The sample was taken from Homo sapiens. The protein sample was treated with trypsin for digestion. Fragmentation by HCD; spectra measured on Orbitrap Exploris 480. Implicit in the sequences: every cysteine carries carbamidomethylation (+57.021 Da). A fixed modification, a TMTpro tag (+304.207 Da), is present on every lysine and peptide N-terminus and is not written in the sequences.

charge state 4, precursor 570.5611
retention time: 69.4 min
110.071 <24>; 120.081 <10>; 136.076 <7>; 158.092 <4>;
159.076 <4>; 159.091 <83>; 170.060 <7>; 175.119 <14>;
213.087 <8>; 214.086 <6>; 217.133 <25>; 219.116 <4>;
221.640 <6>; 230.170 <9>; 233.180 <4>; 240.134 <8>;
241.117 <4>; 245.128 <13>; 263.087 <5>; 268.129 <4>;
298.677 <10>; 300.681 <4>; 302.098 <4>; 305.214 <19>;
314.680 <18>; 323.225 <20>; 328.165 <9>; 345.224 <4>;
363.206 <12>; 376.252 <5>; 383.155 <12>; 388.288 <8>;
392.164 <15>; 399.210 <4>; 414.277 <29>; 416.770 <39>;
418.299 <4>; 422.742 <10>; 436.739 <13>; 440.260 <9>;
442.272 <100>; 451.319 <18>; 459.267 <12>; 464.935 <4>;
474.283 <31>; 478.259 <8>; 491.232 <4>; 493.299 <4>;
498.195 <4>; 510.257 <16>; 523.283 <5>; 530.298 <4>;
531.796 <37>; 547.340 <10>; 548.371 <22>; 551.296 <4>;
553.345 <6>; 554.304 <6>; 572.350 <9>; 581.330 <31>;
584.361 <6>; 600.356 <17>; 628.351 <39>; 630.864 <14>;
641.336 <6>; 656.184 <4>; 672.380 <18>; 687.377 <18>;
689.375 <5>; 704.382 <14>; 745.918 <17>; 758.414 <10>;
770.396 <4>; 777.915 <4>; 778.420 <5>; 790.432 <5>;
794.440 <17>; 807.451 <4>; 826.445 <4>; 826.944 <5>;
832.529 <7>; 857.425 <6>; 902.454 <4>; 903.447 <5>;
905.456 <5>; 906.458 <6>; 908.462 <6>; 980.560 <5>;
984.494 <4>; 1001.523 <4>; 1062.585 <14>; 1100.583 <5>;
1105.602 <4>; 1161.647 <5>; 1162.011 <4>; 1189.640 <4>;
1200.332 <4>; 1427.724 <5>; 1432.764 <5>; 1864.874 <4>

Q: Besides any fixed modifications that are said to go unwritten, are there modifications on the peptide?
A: Yes. The peptide carries the following: oxidation on M5 and deamidation on N8.

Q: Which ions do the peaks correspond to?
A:
ion	m/z
y(1)	451.319
y(2)	548.371
y(5)	832.529
y(5)^2	416.770
y(6)^2	474.283
y(7)	1062.585
y(7)^2	531.796
y(8)	1161.647
y(8)^2	581.330
y(9)^2	630.864
y(10)^2	704.382
y(11)^2	777.915
y(12)^2	826.445
y(12)^3	551.296
b(1)	442.272
b(1)^2	221.640
b(2)	628.351
b(2)^2	314.680
b(3)^2	363.206
b(4)^2	436.739
b(5)^2	510.257
y(7)-NH3^2	523.283
y(10)-CH4SO^2	672.380
y(11)-CH4SO^2	745.918
y(12)-CH4SO^2	794.440
b(12)-H2O^2	857.425
a(1)	414.277
a(2)	600.356
PF-CO internal	217.133
PF internal	245.128
N(+0.98)DA internal	302.098
PFM(+15.99) internal	392.164
PFM(+15.99)V internal	491.232
immonium H	110.071
immonium F	120.081
immonium W	159.091
cleaved tag	305.214
y(11)^2 iso1	778.420
y(12)^2 iso1	826.944

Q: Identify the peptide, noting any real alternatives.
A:
1) HWPFM(+15.99)VVN(+0.98)DAGRPK (99%)